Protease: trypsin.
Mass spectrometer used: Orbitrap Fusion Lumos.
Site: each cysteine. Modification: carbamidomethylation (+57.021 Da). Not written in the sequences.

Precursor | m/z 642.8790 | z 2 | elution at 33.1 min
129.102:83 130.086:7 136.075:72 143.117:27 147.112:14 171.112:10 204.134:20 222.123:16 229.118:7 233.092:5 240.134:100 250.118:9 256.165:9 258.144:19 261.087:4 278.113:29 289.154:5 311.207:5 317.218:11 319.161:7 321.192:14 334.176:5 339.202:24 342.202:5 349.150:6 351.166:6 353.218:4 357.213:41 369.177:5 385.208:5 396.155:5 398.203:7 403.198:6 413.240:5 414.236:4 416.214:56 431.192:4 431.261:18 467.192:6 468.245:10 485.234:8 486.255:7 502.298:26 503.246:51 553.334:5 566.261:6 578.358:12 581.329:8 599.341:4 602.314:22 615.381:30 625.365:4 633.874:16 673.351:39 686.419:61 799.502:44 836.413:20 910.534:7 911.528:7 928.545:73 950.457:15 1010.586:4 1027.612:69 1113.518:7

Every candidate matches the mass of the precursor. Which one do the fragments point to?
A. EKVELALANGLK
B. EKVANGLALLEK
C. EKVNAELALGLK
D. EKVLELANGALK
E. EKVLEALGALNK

A - EKVELALANGLK. The counts of b and y ions that match are 14 for A, 6 for B, 7 for C, 9 for D and 11 for E.

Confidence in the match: almost certain
Annotated peaks: y1-H2O (129.102); y1-NH3 (130.086); y1 (147.112); internal-VE (229.118); b2-H2O (240.134); internal-ALA (256.165); b2 (258.144); y3 (317.218); b3-H2O (339.202); internal-VEL (342.202); b3 (357.213); internal-VELA (413.240); y4-NH3 (414.236); y4 (431.261); b4-H2O (468.245); b4 (486.255); y5 (502.298); y11²⁺ (578.358); b5-H2O (581.329); b5 (599.341); y6 (615.381); parent-H2O²⁺ (633.874); y7 (686.419); y8 (799.502); y9-H2O (910.534); y9 (928.545); y10-NH3 (1010.586); y10 (1027.612)
Likely also present: GLYNYAVSPDGK [z=2] - b2 (171.112); y2 (204.134); y3 (319.161); b3 (334.176); y4 (416.214); y5 (503.246); y6 (602.314); y7 (673.351); y8 (836.413); y9 (950.457); y10 (1113.518)